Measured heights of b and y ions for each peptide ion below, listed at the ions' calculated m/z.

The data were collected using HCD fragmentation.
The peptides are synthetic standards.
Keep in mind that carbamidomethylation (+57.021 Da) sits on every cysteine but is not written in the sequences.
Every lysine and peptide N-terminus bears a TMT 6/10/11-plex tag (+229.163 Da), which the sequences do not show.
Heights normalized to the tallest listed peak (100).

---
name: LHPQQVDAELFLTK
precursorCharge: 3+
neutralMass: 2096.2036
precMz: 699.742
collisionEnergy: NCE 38
MZ: [1360.742, 1247.658, 1165.667, 1118.616, 1050.640, 1047.578, 979.603, 932.552, 850.560, 833.483, 737.476, 705.424, 680.875, 624.333, 590.407, 577.366, 559.811, 524.293, 480.313, 477.323, 466.779, 417.245, 376.276, 353.216, 343.254, 289.187, 240.660]
y: [1, 4, 3, 1, 3, 2, 3, 2, 10, 4, 35, 13, 2, 36, 52, 3, 31, 66, 100, 85, 22, 64, 43, 35, 27, 1, 2]
ann: ["b10", "b9", "y8", "b8", "y7", "b7", "y6", "b6", "y5", "b5", "y4", "b4", "b10^2", "b9^2", "y3", "b3", "b8^2", "b7^2", "b2", "y2", "b6^2", "b5^2", "y1", "b4^2", "b1", "b3^2", "b2^2"]

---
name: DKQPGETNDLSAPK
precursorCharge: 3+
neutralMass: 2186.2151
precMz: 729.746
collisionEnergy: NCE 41
MZ: [1443.748, 1357.716, 1113.630, 1074.599, 984.588, 973.552, 859.509, 830.514, 822.436, 778.920, 744.482, 722.378, 702.455, 664.864, 631.398, 607.843, 557.319, 544.366, 492.798, 473.328, 464.287, 415.760, 376.276, 351.731, 345.197, 316.202, 237.168]
y: [3, 3, 3, 2, 2, 2, 4, 15, 3, 4, 10, 51, 8, 8, 26, 6, 22, 16, 13, 100, 3, 20, 24, 7, 18, 9, 6]
ann: ["b9", "y11", "b6", "y8", "b5", "y7", "y6", "b3", "b11^2", "b10^2", "y5", "b9^2", "b2", "b8^2", "y4", "b7^2", "b6^2", "y3", "b5^2", "y2", "b4^2", "b3^2", "y1", "b2^2", "b1", "y4^2", "y2^2"]

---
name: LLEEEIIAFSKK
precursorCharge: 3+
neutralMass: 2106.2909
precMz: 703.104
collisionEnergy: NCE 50
MZ: [1264.839, 1151.755, 1140.671, 1069.634, 1038.671, 967.634, 956.550, 843.466, 820.566, 733.534, 714.424, 585.381, 519.839, 484.321, 456.338, 410.786, 376.276, 367.270, 343.254]
y: [1, 3, 3, 8, 9, 7, 22, 100, 11, 7, 75, 68, 3, 3, 52, 2, 37, 1, 100]
ann: ["y7", "y6", "b8", "b7", "y5", "y4", "b6", "b5", "y3", "y2", "b4", "b3", "y5^2", "y4^2", "b2", "y3^2", "y1", "y2^2", "b1"]

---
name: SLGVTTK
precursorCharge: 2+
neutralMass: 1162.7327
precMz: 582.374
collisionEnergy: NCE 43
MZ: [847.545, 788.472, 734.461, 687.424, 677.440, 586.376, 578.371, 487.308, 477.323, 430.286, 376.276, 317.202]
y: [23, 12, 45, 29, 12, 58, 75, 89, 50, 40, 63, 100]
ann: ["y6", "b6", "y5", "b5", "y4", "b4", "y3", "b3", "y2", "b2", "y1", "b1"]

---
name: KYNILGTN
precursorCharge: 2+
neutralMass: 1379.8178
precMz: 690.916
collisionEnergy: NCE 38
MZ: [1147.724, 1090.703, 977.618, 864.534, 750.491, 624.889, 587.428, 574.366, 545.855, 489.313, 404.214, 291.130, 234.108, 133.061]
y: [6, 7, 14, 30, 4, 27, 13, 72, 76, 100, 3, 4, 14, 24]
ann: ["b6", "b5", "b4", "b3", "b2", "b7^2", "b1", "b6^2", "b5^2", "b4^2", "y4", "y3", "y2", "y1"]

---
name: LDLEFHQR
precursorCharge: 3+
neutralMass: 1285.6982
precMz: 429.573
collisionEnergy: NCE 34
MZ: [944.458, 847.476, 829.432, 716.347, 700.408, 587.305, 571.365, 492.771, 472.733, 458.281, 440.236, 415.219, 358.677, 343.254, 303.178, 294.156, 220.622, 175.119]
y: [2, 7, 2, 9, 41, 37, 42, 1, 1, 100, 51, 3, 1, 10, 35, 19, 37, 15]
ann: ["y7", "b5", "y6", "y5", "b4", "y4", "b3", "b6^2", "y7^2", "b2", "y3", "y6^2", "y5^2", "b1", "y2", "y4^2", "y3^2", "y1"]

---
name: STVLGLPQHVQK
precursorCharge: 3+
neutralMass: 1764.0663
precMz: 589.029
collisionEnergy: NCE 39
MZ: [1025.619, 965.573, 868.520, 800.508, 740.462, 687.424, 630.402, 603.403, 581.843, 568.343, 517.318, 504.334, 483.290, 418.250, 376.276, 370.734, 317.202]
y: [20, 11, 5, 77, 33, 100, 24, 61, 9, 4, 25, 80, 21, 9, 43, 39, 6]
ann: ["b8", "y6", "y5", "b6", "y4", "b5", "b4", "y3", "b9^2", "y8^2", "b3", "y2", "y6^2", "b2", "y1", "y4^2", "b1"]

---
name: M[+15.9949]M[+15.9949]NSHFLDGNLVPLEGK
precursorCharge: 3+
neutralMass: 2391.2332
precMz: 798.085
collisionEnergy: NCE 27
MZ: [984.629, 871.545, 862.375, 810.889, 772.477, 765.940, 761.355, 704.813, 675.424, 647.792, 619.281, 562.340, 561.767, 505.225, 436.276, 433.297, 431.691, 386.742, 376.276]
y: [1, 11, 1, 43, 100, 1, 75, 44, 3, 4, 9, 5, 5, 7, 3, 7, 4, 15, 3]
ann: ["y7", "y6", "b5", "b12^2", "y5", "y12^2", "b11^2", "b10^2", "y4", "b9^2", "b8^2", "y3", "b7^2", "b6^2", "y6^2", "y2", "b5^2", "y5^2", "y1"]

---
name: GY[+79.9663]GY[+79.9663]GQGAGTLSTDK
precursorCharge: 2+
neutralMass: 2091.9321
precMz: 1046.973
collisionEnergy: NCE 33
MZ: [1717.671, 1563.725, 1263.674, 1200.432, 1143.411, 1078.594, 1072.374, 1021.573, 1015.352, 950.536, 893.514, 887.294, 830.272, 792.466, 679.382, 592.350, 587.243, 530.221, 491.303, 376.276, 287.192]
y: [15, 3, 6, 5, 12, 17, 7, 9, 17, 18, 7, 7, 11, 14, 35, 16, 5, 15, 16, 100, 10]
ann: ["b14", "y13", "y11", "b9", "b8", "y9", "b7", "y8", "b6", "y7", "y6", "b5", "b4", "y5", "y4", "y3", "b3", "b2", "y2", "y1", "b1"]

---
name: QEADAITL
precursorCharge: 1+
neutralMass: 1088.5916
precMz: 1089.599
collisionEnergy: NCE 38
MZ: [958.504, 857.457, 744.373, 673.335, 558.308, 487.271, 358.229, 233.150]
y: [1, 8, 38, 100, 12, 32, 30, 1]
ann: ["b7", "b6", "b5", "b4", "b3", "b2", "b1", "y2"]

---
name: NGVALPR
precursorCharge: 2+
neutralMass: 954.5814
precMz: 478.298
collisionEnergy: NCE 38
MZ: [684.424, 612.383, 571.340, 555.361, 500.303, 456.293, 401.235, 385.256, 344.213, 272.172, 175.119]
y: [50, 15, 100, 3, 38, 10, 14, 4, 13, 22, 30]
ann: ["b5", "y6", "b4", "y5", "b3", "y4", "b2", "y3", "b1", "y2", "y1"]

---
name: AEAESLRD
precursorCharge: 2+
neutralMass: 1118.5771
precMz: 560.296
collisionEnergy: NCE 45
MZ: [830.446, 819.384, 717.362, 690.342, 630.330, 501.287, 493.777, 490.262, 430.250, 403.230, 301.207, 290.146, 134.045]
y: [19, 15, 96, 42, 100, 55, 23, 40, 50, 8, 29, 12, 8]
ann: ["b6", "y7", "b5", "y6", "b4", "b3", "b7^2", "y4", "b2", "y3", "b1", "y2", "y1"]

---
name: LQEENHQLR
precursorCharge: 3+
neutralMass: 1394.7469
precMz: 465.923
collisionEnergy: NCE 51
MZ: [843.441, 729.398, 667.363, 600.355, 553.320, 471.313, 416.262, 343.254, 288.203, 277.164, 175.119]
y: [3, 8, 3, 23, 9, 64, 29, 100, 24, 5, 97]
ann: ["b5", "b4", "y5", "b3", "y4", "b2", "y3", "b1", "y2", "y4^2", "y1"]